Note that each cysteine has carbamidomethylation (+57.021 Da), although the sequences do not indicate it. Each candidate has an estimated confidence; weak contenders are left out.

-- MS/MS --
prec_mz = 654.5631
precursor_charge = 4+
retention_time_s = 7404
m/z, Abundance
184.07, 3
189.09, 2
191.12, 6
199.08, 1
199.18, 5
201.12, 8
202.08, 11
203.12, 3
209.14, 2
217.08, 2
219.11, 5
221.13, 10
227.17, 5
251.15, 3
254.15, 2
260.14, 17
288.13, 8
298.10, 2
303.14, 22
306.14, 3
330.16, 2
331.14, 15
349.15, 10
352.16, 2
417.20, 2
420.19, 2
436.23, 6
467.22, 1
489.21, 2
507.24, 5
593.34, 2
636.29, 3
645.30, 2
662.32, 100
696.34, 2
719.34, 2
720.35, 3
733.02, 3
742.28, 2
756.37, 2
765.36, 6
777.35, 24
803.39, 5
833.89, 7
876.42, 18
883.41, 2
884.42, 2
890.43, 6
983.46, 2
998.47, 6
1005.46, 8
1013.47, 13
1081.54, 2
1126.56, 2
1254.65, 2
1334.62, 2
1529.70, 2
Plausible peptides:
1) (carb)-GTFASLSELHCDKLHVDPENFR (very likely)
Chemical formula: C113H171N33O37S
Mass error: -0.1 ppm
Cleavages seen: 14 of 21
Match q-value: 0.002
Precursor neutral mass: 2614.223 Da
Order taken from the database: G1-T2, S5-L6, S7-E8, C11-D12, P18-E19, N20-R22
Labelled peaks:
184.07	b2-18
189.09	int. SE-28
191.12	int. FA-28
201.12	int. SL
202.08	b2
217.08	int. SE
219.11	int. FA
251.15	int. LH
288.13	int. FAS-18
298.10	int. HC
306.14	int. FAS
330.16	int. LSE
331.14	b3-18
349.15	b3
352.16	int. HVD
417.20	int. SLSE
420.19	b4
436.23	y3
467.22	int. SELH
489.21	b5-18
507.24	y8^2+
645.30	y5-17
662.32	y5
756.37	y19^3+
765.36	y12^2+
777.35	y6
833.89	y13^2+
876.42	y7
890.43	y14^2+
998.47	y16^2+
1126.56	y9
1254.65	y10
1529.70	y12

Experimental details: The digesting enzyme was trypsin. What were the spectra measured on? Q Exactive Plus.